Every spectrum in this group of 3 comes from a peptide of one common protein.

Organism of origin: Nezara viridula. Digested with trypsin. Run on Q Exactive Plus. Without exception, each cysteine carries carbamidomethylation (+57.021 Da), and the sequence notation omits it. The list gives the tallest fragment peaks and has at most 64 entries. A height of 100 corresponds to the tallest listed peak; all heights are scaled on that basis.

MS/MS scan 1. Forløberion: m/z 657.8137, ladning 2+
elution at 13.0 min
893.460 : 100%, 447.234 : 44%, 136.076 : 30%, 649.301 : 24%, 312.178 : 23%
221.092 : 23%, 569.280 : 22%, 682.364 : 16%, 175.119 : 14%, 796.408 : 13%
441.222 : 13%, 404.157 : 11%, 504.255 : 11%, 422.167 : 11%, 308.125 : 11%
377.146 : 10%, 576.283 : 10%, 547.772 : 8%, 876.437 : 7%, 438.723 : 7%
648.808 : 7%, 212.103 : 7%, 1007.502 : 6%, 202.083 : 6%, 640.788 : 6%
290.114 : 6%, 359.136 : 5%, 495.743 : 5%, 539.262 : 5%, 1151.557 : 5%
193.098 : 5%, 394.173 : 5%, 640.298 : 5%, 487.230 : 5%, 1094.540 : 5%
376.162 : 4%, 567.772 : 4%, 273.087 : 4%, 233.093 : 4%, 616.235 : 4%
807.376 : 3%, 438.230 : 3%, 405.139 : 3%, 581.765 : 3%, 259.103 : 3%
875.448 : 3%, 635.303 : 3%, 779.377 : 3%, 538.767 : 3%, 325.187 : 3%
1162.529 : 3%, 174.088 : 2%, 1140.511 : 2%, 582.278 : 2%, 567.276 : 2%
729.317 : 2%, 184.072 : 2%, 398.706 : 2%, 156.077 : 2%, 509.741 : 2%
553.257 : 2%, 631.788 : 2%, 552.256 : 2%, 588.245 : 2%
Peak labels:
y1: 175.119
y2: 312.178
y3: 441.222
y4: 569.280
y5: 682.364
y6: 796.408
y6^2: 398.706
y7: 893.460
y7^2: 447.234
y8: 1007.502
y8^2: 504.255
y9: 1094.540
y9^2: 547.772
y10: 1151.557
y10^2: 576.283
b2: 221.092
b3: 308.125
b4: 422.167
b10: 1140.511
y4-17: 552.256
y6-17: 779.377
y7-18: 875.448
y7-17: 876.437
y7-18^2: 438.230
y7-17^2: 438.723
y8-17^2: 495.743
y9-18^2: 538.767
y9-17^2: 539.262
y10-18^2: 567.276
y10-17^2: 567.772
b3-18: 290.114
b4-18: 404.157
b4-17: 405.139
b6-17: 616.235
b7-17: 729.317
a2: 193.098
a4: 394.173
parent-18^2: 648.808
parent-17^2: 649.301
SN-28 internal: 174.088
SN-18 internal: 184.072
SN internal: 202.083
NP internal: 212.103
GSN internal: 259.103
PNL internal: 325.187
imm Y: 136.076
Match: YGSNPNLQEHR, probability 0.99

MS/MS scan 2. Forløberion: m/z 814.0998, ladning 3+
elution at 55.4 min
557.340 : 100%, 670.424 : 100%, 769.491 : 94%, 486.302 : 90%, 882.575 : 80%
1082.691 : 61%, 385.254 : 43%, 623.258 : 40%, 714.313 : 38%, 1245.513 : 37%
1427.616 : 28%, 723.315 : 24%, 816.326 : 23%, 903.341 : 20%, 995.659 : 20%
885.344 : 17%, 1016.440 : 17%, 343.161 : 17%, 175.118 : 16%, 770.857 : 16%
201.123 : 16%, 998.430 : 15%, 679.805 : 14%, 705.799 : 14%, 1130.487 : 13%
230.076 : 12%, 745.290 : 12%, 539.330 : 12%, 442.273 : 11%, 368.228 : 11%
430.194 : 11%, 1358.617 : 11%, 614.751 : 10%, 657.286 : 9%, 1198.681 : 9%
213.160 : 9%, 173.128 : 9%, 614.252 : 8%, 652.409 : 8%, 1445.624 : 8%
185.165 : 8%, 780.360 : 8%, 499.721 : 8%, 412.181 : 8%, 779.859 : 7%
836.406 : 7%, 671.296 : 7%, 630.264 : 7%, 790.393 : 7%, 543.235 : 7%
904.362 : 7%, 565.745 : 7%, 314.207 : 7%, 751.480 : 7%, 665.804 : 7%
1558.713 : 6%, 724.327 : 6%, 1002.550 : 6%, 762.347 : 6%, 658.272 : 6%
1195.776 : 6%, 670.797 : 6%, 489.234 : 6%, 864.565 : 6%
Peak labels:
y1: 175.118
y3: 385.254
y4: 486.302
y5: 557.340
y6: 670.424
y7: 769.491
y8: 882.575
y9: 995.659
y10: 1082.691
y11: 1195.776
b5: 543.235
b6: 630.264
b7: 745.290
b8: 816.326
b10: 1016.440
b11: 1130.487
b11^2: 565.745
b12: 1245.513
b12^2: 623.258
b13^2: 679.805
b14: 1445.624
b14^2: 723.315
b15: 1558.713
b15^2: 779.859
b16^2: 836.406
y3-17: 368.228
y5-18: 539.330
y6-18: 652.409
y7-18: 751.480
y8-18: 864.565
b9-18: 885.344
b10-18: 998.430
b10-18^2: 499.721
b12-18^2: 614.252
b12-17^2: 614.751
b13-18^2: 670.797
b14-18: 1427.616
b14-18^2: 714.313
b15-18^2: 770.857
SL-28 internal: 173.128
LV-28 internal: 185.165
SL internal: 201.123
LV internal: 213.160
ND internal: 230.076
ISI internal: 314.207
LND internal: 343.161
SLND internal: 430.194
b13-18^2+i: 671.296
b15^2+i: 780.360
Match: GYNHASDASLNDISILVLATPIR, probability 0.99

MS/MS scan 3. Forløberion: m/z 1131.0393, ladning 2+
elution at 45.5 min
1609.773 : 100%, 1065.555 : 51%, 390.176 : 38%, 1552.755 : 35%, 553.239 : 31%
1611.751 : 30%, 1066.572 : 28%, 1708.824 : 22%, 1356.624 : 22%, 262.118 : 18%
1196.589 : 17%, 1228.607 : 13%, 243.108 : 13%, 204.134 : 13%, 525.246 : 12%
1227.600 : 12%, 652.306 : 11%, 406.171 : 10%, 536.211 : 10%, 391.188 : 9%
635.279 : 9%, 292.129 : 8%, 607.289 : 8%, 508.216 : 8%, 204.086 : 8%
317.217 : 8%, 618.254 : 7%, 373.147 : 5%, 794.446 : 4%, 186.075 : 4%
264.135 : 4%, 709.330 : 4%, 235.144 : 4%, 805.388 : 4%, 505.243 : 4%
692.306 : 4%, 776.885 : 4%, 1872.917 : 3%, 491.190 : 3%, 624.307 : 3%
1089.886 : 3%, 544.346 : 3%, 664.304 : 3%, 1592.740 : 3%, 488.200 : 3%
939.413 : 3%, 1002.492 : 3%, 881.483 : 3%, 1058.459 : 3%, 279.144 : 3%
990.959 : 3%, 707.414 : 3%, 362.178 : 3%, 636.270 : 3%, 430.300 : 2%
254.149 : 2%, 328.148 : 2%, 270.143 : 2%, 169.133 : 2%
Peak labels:
y2: 204.134
y3: 317.217
y4: 430.300
y5: 544.346
y6: 707.414
y7: 794.446
y8: 881.483
y10: 1065.555
y11: 1196.589
y12: 1356.624
y14: 1552.755
y14^2: 776.885
y15: 1609.773
y15^2: 805.388
y16: 1708.824
b2: 262.118
b3: 390.176
b4: 553.239
b5: 652.306
b6: 709.330
y15-17: 1592.740
b3-17: 373.147
b4-17: 536.211
b5-17: 635.279
b6-17: 692.306
a3: 362.178
a4: 525.246
NQ internal: 243.108
VGP internal: 254.149
QY-28 internal: 264.135
QY internal: 292.129
NQY internal: 406.171
PVCM internal: 488.200
NQYV internal: 505.243
Match: FNQYVGPVCMPSSSYNLLGK, probability 0.99

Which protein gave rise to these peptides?
Peptidase S1 domain-containing protein (NEZAVI_LOCUS10082, A0A9P0HFB8).

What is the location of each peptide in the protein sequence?
YGSNPNLQEHR (376-386), GYNHASDASLNDISILVLATPIR (395-417), FNQYVGPVCMPSSSYNLLGK (418-437).

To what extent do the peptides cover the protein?
Coverage = 54/560 residues = 10%.